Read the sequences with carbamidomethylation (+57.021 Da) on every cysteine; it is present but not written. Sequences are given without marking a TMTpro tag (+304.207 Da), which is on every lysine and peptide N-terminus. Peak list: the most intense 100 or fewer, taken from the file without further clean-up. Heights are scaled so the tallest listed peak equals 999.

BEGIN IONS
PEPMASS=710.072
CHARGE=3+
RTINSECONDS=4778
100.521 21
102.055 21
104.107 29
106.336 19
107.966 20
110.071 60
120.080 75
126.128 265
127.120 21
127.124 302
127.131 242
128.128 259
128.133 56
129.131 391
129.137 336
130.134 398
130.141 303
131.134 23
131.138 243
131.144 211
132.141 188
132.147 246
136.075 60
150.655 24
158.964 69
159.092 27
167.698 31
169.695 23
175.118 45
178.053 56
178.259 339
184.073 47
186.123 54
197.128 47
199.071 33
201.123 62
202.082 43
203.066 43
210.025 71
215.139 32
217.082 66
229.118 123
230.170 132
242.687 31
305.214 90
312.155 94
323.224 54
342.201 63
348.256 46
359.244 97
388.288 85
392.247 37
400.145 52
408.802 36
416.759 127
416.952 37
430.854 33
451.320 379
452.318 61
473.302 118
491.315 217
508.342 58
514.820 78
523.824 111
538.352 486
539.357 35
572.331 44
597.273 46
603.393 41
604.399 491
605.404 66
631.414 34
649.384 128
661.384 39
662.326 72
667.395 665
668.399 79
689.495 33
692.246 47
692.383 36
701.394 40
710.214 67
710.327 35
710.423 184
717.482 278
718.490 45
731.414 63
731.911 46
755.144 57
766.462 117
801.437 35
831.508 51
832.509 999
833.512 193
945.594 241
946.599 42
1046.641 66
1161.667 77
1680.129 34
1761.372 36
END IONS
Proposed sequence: SVLLDLTDSNVESK (prob. 99%)
PTMs: only the fixed ones | Calculated mass: 2127.1920 Da | Bond coverage: 12 of 13 | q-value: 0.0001 | Protein match: CD109 antigen (Cd109, Q8R422) | Location: 865-878 | Observed mass: 2127.194 Da | Stretches of unproven order: S9-N10
Peak labels: 102.055 -> immonium E; 126.128 -> tag reporter; 127.120 -> tag reporter; 127.124 -> tag reporter; 127.131 -> tag reporter; 128.128 -> tag reporter; 128.133 -> tag reporter; 129.131 -> tag reporter; 129.137 -> tag reporter; 130.134 -> tag reporter; 130.141 -> tag reporter; 131.134 -> tag reporter; 131.138 -> tag reporter; 131.144 -> tag reporter; 132.141 -> tag reporter; 132.147 -> tag reporter; 184.073 -> internal SN-H2O; 197.128 -> internal LT-H2O; 199.071 -> internal TD-H2O; 201.123 -> internal LD-CO; 202.082 -> internal SN; 203.066 -> internal DS; 215.139 -> internal LT; 217.082 -> internal TD; 229.118 -> internal LD; 305.214 -> tag ion; 342.201 -> internal LLD; 392.247 -> b_1; 451.320 -> y_1; 473.302 -> b_2-H2O; 491.315 -> b_2; 538.352 -> y_2; 539.357 -> y_2 isotope; 604.399 -> b_3; 605.404 -> b_3 isotope; 649.384 -> y_3-H2O; 667.395 -> y_3; 668.399 -> y_3 isotope; 717.482 -> b_4; 718.490 -> b_4 isotope; 766.462 -> y_4; 832.509 -> b_5; 833.512 -> b_5 isotope; 945.594 -> b_6; 946.599 -> b_6 isotope; 1046.641 -> b_7; 1161.667 -> b_8

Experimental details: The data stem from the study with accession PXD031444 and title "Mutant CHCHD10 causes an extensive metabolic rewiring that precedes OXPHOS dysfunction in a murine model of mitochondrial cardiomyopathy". Source species: Mus musculus. Recorded for this sample: material: heart. Proteins were proteolysed with trypsin. How were the spectra acquired? On Orbitrap Fusion Lumos, using HCD.